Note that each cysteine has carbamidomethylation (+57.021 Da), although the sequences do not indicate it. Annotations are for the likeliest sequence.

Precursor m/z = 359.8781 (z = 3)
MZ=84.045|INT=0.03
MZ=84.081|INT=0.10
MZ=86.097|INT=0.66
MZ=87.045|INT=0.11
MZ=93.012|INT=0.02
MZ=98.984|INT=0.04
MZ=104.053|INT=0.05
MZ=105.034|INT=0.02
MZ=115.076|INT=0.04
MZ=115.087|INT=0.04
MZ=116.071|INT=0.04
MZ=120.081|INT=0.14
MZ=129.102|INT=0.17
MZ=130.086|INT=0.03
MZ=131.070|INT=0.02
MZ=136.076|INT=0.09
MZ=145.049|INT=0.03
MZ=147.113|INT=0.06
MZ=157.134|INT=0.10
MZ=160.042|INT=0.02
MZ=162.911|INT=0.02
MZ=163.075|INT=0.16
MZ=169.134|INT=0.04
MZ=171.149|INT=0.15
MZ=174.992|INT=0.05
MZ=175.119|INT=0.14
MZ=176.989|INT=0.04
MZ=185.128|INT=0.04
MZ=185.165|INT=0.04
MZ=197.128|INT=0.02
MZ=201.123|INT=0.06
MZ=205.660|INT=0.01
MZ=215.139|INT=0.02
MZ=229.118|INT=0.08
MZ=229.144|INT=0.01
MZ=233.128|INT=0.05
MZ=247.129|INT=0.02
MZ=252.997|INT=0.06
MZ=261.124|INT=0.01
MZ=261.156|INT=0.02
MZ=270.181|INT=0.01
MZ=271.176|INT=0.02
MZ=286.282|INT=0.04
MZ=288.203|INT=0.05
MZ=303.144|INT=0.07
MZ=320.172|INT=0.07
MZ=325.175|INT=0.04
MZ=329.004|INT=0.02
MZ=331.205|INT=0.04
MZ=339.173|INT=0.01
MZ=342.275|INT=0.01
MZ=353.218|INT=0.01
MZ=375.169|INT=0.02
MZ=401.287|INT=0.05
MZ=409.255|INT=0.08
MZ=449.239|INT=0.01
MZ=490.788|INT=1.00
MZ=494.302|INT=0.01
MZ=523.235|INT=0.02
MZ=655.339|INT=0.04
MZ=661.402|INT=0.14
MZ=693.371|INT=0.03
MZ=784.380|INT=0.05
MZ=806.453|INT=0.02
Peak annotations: 86.097 immonium L/I, 136.076 immonium Y, 175.119 y1, 233.128 a2, 261.124 b2, 271.176 y2-NH3, 288.203 y2, 320.172 int YR, 331.205 y5++, 339.173 b5++, 401.287 y3, 409.255 y6++, 490.788 y7++, 661.402 y5
Likeliest peptide: PYRPYIIR [99%]
Modifications: none
Chemical formula: C52H80N14O11
Observed mass: 1076.612 Da
Residues the ladder does not order: P4-Y5

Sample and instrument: The analysed material came from Homo sapiens. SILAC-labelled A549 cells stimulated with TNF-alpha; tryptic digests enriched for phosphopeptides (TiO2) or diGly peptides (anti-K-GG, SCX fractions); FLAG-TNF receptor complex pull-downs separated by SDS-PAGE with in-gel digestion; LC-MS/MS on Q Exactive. Sample details: strain: A549; material: cells; treatment: TNF-alpha; extract: FLAG-TNF receptor complex pull-down, in-gel digestion; method: SILAC labelling; fraction: 2. Proteins were proteolysed with trypsin. Method used for fragmentation: HCD.